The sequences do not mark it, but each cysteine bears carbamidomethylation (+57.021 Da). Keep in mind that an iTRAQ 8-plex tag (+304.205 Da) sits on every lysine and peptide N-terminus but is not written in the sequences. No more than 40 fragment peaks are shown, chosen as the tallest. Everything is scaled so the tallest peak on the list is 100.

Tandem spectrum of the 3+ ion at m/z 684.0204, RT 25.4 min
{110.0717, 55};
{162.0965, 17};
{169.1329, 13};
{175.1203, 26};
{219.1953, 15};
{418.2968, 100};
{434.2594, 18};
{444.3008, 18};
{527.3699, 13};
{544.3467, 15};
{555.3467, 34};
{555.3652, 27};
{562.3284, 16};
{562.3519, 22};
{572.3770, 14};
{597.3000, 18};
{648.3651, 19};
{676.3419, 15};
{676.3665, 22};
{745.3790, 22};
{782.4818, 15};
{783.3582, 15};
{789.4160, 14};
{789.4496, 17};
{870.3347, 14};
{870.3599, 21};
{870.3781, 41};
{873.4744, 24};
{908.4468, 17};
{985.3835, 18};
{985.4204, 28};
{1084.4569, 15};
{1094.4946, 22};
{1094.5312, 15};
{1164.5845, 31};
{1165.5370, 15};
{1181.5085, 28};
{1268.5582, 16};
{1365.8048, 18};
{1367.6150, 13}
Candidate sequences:
- LHQVSPVDSGEYVCR (90%)
Mods: only the fixed ones
Chemical formula: C81[13C]7H140N25[15N]O28S
Calculated monoisotopic mass: 2049.0256 Da
Error: +6.7 ppm
Explained intensity: 45%
Cleavages seen: 10 of 14
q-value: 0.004
Source protein: Heparan sulfate proteoglycan 2 (HSPG2, A0ABI8AJX6)
Residues: 2422-2436
Observed mass: 2049.039 Da
Peak assignments: y_1 +R (175.1203), y_6 (783.3582), y_7 +S (870.3781), y_8 +D (985.4204), y_9 +V (1084.4569), y_10 +P (1181.5085), y_11 +S (1268.5582), y_12 +V (1367.6150), b_1 +L (418.2968), b_2 +H (555.3467), b_4 +QV (782.4818), a_2 (527.3699), immonium H (110.0717)

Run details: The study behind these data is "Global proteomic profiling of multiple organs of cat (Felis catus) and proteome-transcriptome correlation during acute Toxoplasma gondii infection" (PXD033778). This one is from Felis catus. The sample: time: 7 days post-infection. Protease for the digest: trypsin. Instrument used: TripleTOF 5600.